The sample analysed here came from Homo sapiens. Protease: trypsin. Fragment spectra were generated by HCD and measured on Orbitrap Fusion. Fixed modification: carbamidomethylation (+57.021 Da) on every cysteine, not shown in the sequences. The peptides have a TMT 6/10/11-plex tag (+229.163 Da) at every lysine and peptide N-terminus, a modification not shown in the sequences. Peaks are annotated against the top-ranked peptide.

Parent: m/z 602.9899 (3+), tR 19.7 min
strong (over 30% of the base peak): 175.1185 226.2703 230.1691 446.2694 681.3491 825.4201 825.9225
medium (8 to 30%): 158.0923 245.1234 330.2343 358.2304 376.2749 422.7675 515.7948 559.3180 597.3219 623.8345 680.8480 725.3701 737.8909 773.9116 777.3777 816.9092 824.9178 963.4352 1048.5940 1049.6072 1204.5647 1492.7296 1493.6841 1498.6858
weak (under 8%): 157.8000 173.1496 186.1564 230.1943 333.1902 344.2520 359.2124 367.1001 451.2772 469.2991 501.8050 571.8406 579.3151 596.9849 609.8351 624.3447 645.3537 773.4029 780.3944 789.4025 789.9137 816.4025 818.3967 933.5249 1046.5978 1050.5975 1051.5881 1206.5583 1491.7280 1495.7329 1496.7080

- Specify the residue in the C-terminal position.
  The residue is arginine (R).

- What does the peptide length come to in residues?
  Number of residues: 12.

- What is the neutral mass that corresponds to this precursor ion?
  Multiplying (m/z − 1.00728) by 3 gives a neutral mass of 1805.948 Da.

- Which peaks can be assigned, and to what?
  681.3491 [b8++] | 446.2694 [y4] | 230.1691 [whole tag] | 175.1185 [y1] | 158.0923 [y1-NH3] | 245.1234 [y2-NH3] | 597.3219 [precursor-NH3+++] | 422.7675 [b3++] | 515.7948 [b5++] | 737.8909 [b9++] | 725.3701 [y11++] | 559.3180 [b6++] | 358.2304 [b1] | 777.3777 [y7] | 623.8345 [b7++] | 773.9116 [b10++ isotope] | 963.4352 [y9] | 330.2343 [a1] | 333.1902 [y3] | 596.9849 [precursor-H2O+++] | 773.4029 [b10++] | 451.2772 [b4++]

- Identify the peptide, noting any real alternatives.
  QKEGESEDLASR [near certain]

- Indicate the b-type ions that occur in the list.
  b1, b3, b4, b5, b6, b7, b8, b9 and b10.